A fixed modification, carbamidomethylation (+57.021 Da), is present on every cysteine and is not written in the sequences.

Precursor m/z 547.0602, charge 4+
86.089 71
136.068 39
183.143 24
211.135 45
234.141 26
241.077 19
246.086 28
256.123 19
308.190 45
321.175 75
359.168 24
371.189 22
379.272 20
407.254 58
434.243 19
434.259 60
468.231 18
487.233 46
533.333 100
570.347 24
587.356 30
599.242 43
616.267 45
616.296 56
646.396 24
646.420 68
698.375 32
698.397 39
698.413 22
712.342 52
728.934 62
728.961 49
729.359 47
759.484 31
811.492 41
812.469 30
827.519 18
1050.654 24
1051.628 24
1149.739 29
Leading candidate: MNLQEIPPLVYQLLVLSSK
Estimated probability: 99%
PTMs: none; Calculated monoisotopic mass: 2184.2228 Da; Error: -5.1 ppm; Share of listed intensity explained: 47%; Cleavages seen: 11 of 18; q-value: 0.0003; Observed mass: 2184.212 Da; Residues the ladder does not order: M1-N2, P7-Q12, S18-K19
What each peak is:
  234.141 y2
  246.086 b2
  321.175 y3
  359.168 b3
  371.189 internal LQE
  434.259 y4
  487.233 b4
  533.333 y5
  599.242 b5-NH3
  616.267 b5
  646.420 y6
  712.342 b6-NH3
  728.934 y13 2+
  729.359 b6
  759.484 y7

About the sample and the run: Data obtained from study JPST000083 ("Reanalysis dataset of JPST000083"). This one is from Homo sapiens. The protease used was trypsin. Acquisition was done on TripleTOF 5600.